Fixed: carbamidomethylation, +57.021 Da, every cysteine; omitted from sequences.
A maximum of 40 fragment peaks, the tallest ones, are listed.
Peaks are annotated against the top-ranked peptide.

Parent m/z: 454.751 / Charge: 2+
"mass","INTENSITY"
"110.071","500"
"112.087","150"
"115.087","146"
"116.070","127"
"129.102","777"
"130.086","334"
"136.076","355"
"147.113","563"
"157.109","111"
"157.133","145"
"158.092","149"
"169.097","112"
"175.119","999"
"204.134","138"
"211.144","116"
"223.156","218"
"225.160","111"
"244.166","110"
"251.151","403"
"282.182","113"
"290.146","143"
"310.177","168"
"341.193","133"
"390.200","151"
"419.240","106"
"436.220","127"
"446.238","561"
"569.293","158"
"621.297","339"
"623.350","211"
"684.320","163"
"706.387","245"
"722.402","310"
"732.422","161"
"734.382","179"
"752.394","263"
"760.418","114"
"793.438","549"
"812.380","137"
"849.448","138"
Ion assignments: 175.119 -> y_1, 623.350 -> y_5, 752.394 -> y_6, 621.297 -> b_5, 734.382 -> b_6, 157.109 -> y_1-H2O, 158.092 -> y_1-NH3, 706.387 -> a_6, 446.238 -> parent-NH3++, 112.087 -> immonium R-NH3, 136.076 -> immonium Y
Call: REYATIR (confidence 99%)
PTMs: none; Matched intensity: 36%; Backbone bonds with an ion: 4 of 6; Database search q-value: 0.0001; Stretches of unproven order: Y3-T5

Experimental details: For digestion, trypsin was used. Spectra were recorded on Orbitrap Exploris 480 using HCD fragmentation.